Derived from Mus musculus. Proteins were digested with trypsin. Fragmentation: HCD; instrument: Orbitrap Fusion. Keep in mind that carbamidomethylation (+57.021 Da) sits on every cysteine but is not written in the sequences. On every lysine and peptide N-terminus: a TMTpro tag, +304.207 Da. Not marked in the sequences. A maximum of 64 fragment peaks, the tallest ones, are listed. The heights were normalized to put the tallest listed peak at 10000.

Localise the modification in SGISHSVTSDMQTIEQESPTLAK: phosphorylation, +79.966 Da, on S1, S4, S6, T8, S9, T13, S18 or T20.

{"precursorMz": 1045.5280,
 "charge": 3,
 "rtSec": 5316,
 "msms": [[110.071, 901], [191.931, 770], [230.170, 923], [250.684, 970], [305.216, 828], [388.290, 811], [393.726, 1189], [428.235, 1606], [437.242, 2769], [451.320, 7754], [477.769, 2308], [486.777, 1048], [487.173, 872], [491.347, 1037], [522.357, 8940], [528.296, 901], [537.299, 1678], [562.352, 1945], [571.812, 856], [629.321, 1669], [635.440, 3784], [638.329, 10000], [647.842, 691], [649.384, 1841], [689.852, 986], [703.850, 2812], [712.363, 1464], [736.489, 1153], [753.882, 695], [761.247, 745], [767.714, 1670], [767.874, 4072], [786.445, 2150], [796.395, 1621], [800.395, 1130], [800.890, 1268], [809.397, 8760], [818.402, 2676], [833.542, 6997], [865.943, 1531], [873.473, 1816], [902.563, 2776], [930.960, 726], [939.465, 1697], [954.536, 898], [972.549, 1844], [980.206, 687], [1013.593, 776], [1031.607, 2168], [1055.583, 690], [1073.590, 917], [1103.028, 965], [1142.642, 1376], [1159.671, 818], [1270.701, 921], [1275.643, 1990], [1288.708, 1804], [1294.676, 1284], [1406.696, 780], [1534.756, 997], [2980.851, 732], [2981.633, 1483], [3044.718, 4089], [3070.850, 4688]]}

For y4 at 736.489 and y5 at 833.542, S18 gives a match and placement on T20 gives none. When tested against b13²⁺ at 818.402 and b15²⁺ at 939.465, the placement at S18 holds and the placement at T13 does not. The ion evidence from b10²⁺ at 638.329, b11²⁺ at 703.850 and b12²⁺ at 767.874 matches a modified S18 and not a modification on S9. The position is S18, as in SGISHSVTSDMQTIEQES(ph)PTLAK.

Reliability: high
Fragment assignments:
- imm H, 110.07
- whole tag, 305.22
- b5²⁺, 393.73
- b6-H2O²⁺, 428.24
- b6²⁺, 437.24
- y1, 451.32
- b7-H2O²⁺, 477.77
- b7²⁺, 486.78
- y2, 522.36
- b8-H2O²⁺, 528.30
- b8²⁺, 537.30
- b3, 562.35
- b9-H2O²⁺, 571.81
- y8²⁺, 629.32
- y3, 635.44
- b10²⁺, 638.33
- b4, 649.38
- b11²⁺, 703.85
- y4, 736.49
- b12²⁺, 767.87
- b5, 786.45
- b13-H2O²⁺, 809.40
- b13²⁺, 818.40
- y5, 833.54
- b14-H2O²⁺, 865.94
- b6, 873.47
- y6-H3PO4, 902.56
- b15-NH3²⁺, 930.96
- b15²⁺, 939.47
- b7-H2O, 954.54
- b7, 972.55
- y7-H3PO4, 1031.61
- b8-H2O, 1055.58
- b8, 1073.59
- y8-H3PO4, 1159.67
- b10, 1275.64
- y9-H3PO4, 1288.71
- b11, 1406.70
- b12, 1534.76